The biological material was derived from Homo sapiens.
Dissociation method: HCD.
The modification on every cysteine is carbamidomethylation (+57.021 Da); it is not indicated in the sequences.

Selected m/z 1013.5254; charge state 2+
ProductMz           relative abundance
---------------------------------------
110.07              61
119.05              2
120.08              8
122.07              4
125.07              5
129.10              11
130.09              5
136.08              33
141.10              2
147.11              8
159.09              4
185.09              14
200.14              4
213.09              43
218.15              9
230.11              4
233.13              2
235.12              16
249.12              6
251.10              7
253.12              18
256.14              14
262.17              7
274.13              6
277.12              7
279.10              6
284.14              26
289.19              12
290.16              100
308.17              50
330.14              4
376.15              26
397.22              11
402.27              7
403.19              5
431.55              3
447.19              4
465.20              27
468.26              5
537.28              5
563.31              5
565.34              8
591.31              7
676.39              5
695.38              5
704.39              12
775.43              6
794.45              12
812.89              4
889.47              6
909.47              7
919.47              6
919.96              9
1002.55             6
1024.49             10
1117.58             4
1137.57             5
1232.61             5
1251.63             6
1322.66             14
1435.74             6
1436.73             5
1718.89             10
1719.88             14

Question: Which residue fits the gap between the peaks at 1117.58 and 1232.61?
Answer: The peaks are 115.03 apart, matching aspartate (D) with residue mass 115.03.

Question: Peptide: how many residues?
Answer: 18 residues in total.

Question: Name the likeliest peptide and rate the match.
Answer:
1. GLHPWIANIDDTQYLAAK - 99%

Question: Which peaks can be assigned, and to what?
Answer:
imm H: 110.07
y(1)-H2O: 129.10
y(1)-NH3: 130.09
imm Y: 136.08
y(1): 147.11
imm W: 159.09
y(2)-H2O: 200.14
y(2): 218.15
internal-TQ: 230.11
internal-HP: 235.12
internal-PW-CO: 256.14
internal-PW: 284.14
y(3): 289.19
b(3)-H2O: 290.16
b(3): 308.17
internal-PWI: 397.22
y(4): 402.27
internal-PWIA: 468.26
a(5): 563.31
y(5): 565.34
b(5): 591.31
internal-PWIANI: 695.38
b(6): 704.39
b(7): 775.43
y(7): 794.45
b(14) 2+: 812.89
b(8): 889.47
y(8): 909.47
y(16)-H2O 2+: 919.47
y(16)-NH3 2+: 919.96
b(9): 1002.55
y(9): 1024.49
b(10): 1117.58
y(10): 1137.57
b(11): 1232.61
y(11): 1251.63
y(12): 1322.66
y(13): 1435.74
y(15): 1718.89
b(15)-H2O: 1719.88